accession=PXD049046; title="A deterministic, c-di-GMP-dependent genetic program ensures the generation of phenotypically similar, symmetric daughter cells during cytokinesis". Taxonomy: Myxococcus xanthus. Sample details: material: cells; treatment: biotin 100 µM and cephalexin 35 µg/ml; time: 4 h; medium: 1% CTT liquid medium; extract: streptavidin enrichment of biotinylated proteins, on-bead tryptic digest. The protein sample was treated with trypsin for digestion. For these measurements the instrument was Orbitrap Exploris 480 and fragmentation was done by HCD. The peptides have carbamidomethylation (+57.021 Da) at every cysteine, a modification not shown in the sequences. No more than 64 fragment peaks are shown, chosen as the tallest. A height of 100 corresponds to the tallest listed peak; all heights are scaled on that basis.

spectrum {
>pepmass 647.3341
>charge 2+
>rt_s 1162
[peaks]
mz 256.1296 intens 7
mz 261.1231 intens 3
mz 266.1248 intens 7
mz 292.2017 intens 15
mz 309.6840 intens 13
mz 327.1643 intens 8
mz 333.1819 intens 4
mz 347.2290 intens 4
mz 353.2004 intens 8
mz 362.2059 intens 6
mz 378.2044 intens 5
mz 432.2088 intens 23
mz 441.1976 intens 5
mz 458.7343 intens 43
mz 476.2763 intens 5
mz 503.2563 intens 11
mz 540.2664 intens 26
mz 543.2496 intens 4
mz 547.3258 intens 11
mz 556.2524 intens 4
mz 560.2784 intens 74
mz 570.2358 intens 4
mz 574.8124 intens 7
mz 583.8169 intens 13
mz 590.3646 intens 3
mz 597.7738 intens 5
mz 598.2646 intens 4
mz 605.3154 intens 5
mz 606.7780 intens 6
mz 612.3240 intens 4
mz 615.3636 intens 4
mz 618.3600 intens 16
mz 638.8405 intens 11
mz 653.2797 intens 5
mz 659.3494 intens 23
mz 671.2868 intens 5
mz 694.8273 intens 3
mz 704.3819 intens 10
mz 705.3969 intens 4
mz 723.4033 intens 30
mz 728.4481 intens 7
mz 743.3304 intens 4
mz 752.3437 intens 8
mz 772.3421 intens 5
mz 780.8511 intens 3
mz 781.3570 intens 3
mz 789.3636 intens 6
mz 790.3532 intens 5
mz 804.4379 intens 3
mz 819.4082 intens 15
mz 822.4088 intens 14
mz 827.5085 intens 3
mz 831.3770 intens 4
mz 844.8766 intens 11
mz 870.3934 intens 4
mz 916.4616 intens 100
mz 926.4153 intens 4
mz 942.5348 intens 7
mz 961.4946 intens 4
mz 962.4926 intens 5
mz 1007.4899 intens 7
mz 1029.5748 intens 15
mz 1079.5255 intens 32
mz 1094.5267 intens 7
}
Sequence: TLYPDVEETVK, 99%
PTMs: none
Calculated mass: 1292.6500 Da
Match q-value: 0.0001
Source protein: Thiazole synthase (thiG, Q1D7A6)
Protein positions: 111-121
Organism: Myxococcus xanthus
Neutral mass: 1292.654 Da
Order not fixed by the main ion series: T1-L2, T9-K11
Fragment ions:
y3 347.2290
b3 378.2044
internal PDVE 441.1976
y8++ 458.7343
y4 476.2763
y9++ 540.2664
y5 605.3154
internal PDVEET 671.2868
y6 704.3819
y7 819.4082
y8 916.4616
y9 1079.5255